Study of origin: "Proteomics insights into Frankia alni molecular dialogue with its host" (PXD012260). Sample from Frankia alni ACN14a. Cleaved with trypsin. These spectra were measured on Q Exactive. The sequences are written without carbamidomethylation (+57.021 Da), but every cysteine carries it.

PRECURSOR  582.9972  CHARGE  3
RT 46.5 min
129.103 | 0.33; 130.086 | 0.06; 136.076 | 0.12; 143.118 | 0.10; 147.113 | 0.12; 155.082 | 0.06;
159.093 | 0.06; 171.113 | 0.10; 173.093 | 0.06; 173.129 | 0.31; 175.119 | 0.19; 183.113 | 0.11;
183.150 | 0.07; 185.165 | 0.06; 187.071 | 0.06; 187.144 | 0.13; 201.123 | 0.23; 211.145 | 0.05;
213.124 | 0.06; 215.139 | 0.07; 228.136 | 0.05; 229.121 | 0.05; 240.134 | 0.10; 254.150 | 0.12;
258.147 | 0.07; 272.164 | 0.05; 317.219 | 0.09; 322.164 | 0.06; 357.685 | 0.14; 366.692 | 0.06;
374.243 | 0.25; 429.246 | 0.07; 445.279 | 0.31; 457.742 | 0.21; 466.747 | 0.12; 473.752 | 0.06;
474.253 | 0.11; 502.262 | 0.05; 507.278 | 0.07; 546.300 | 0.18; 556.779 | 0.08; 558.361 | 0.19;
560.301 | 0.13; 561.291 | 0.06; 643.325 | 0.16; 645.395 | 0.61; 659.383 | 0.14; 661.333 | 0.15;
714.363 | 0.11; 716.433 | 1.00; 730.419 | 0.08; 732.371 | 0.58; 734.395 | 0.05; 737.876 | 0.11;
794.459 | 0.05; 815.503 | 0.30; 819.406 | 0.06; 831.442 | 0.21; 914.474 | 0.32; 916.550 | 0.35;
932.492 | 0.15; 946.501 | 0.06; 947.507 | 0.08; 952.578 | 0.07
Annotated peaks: 147.113 -> y1 +K; 317.219 -> y3 +GL; 374.243 -> y4 +G; 445.279 -> y5 +A; 558.361 -> y6 +L; 645.395 -> y7 +S; 716.433 -> y8 +A; 815.503 -> y9 +V; 916.550 -> y10 +T; 429.246 -> b4; 661.333 -> b6 +MT; 732.371 -> b7 +A; 366.692 -> b7(2+); 831.442 -> b8 +V; 932.492 -> b9 +T; 466.747 -> b9(2+); 129.103 -> y1-18; 130.086 -> y1-17; 240.134 -> b2-17; 643.325 -> b6-18; 322.164 -> b6-18(2+); 714.363 -> b7-18; 357.685 -> b7-18(2+); 914.474 -> b9-18; 457.742 -> b9-18(2+); 507.278 -> b10-18(2+); 143.118 -> internal AV-28; 155.082 -> internal TA-18; 171.113 -> internal AV; 173.093 -> internal TA; 173.129 -> internal VT-28; 183.113 -> internal VT-18; 201.123 -> internal VT; 228.136 -> internal GGL; 254.150 -> internal TAV-18; 258.147 -> internal VAS; 272.164 -> internal TAV
Sequence: KQTAMTAVTVASLAGGLK (99%)
PTMs: none
Chemical formula: C75H135N21O24S
Mass error: -0.7 ppm
Matched intensity: 76%
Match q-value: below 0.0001
From protein: Sugar transporter sugar binding protein (FRAAL0960, Q0RS39)
Residues: 288-305